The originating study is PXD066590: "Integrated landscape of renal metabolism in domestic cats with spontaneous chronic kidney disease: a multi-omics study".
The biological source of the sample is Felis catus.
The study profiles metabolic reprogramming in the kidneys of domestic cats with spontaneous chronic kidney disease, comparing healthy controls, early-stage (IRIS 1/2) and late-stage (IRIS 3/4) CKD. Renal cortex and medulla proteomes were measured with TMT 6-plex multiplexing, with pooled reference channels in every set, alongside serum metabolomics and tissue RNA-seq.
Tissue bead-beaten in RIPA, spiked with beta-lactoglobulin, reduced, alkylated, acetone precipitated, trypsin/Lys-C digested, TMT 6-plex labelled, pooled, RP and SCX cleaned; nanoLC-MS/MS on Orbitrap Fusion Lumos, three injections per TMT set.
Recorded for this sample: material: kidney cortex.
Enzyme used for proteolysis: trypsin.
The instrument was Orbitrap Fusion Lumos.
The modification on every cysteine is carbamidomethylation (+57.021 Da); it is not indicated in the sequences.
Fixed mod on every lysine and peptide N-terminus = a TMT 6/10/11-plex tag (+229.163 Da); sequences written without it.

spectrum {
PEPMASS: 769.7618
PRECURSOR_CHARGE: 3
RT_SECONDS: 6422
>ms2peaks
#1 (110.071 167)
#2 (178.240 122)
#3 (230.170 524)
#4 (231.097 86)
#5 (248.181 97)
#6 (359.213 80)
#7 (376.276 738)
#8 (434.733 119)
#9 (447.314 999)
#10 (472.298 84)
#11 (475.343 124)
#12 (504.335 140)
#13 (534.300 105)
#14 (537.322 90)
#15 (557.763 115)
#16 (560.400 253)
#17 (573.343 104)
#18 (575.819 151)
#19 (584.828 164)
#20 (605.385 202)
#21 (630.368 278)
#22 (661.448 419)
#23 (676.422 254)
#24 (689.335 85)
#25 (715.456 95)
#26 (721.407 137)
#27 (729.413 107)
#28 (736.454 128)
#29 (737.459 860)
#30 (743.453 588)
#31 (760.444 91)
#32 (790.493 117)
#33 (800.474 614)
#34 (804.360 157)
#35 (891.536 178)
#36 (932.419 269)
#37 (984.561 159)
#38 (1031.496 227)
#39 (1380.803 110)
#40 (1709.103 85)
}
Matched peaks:
447.31	y2
376.28	y1
800.47	b6
743.45	b5
230.17	cleaved tag
661.45	y4
630.37	b4
560.40	y3
891.54	y6
984.56	b8
790.49	y5
573.34	b3
715.46	a5
231.10	int. TE
472.30	b2
359.21	b1
Top candidate: EITGIGPSTTTETETIAK (0.99)
Formula: C94[13C]8H173N21[15N]2O36 | Precursor mass error: +0.6 ppm | Bond coverage: 13 of 17 | Source protein: VPS26, retromer complex component A (VPS26A, A0ABI7Y685) | Observed mass: 2306.264 Da | Stretches of unproven order: P7-S8, T9-E12